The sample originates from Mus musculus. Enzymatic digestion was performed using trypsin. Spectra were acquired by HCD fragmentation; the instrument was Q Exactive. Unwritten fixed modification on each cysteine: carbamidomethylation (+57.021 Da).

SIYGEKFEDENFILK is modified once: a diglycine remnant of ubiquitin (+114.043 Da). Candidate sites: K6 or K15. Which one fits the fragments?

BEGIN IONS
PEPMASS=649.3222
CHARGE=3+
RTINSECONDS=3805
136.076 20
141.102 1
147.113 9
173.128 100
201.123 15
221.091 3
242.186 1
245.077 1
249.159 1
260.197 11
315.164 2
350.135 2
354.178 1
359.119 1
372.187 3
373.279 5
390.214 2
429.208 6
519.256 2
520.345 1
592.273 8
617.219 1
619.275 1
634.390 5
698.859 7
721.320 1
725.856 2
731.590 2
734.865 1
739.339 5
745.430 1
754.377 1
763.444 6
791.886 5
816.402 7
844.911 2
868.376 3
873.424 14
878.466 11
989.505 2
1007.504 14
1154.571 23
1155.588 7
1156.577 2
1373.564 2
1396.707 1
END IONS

The site turns out to be K6: SIYGEK[GG]FEDENFILK. The assignment to K6 agrees with y2 at 260.197, y8 at 1007.504 and y9 at 1154.571, while the assignment to K15 does not.

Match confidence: 99%
Annotated peaks: 147.113 is y1, 260.197 is y2, 373.279 is y3, 520.345 is y4, 634.390 is y5, 763.444 is y6, 878.466 is y7, 1007.504 is y8, 1154.571 is y9, 1396.707 is y10, 698.859 is y10²⁺, 791.886 is y12²⁺, 873.424 is y13²⁺, 201.123 is b2, 592.273 is b9²⁺, 242.186 is y2-H2O, 745.430 is y6-H2O, 989.505 is y8-H2O, 754.377 is y11-H2O²⁺, 173.128 is a2, 221.091 is YG internal, 245.077 is ED internal, 350.135 is YGE internal, 354.178 is EK[GG]-H2O internal, 359.119 is DEN internal, 372.187 is EK[GG] internal, 390.214 is K[GG]F internal, 429.208 is GEK[GG] internal, 519.256 is EK[GG]F internal, 136.076 is Imm-Y